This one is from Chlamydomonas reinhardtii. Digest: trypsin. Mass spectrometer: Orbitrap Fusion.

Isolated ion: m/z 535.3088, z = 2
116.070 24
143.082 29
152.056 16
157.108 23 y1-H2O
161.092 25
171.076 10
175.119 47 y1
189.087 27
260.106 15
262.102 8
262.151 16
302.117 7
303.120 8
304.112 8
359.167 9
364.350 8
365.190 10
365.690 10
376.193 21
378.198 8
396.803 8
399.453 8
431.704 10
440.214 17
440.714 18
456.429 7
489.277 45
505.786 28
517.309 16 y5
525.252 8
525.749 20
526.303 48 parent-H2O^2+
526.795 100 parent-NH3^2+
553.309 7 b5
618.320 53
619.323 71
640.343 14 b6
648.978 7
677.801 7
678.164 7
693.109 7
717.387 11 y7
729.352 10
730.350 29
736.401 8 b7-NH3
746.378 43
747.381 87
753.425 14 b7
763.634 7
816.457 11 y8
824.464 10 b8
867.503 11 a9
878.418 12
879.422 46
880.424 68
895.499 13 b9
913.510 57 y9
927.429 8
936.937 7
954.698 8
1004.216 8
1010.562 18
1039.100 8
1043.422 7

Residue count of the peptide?
A total of 10 residues.

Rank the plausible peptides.
- RPVAESLAAR (prob. 99%)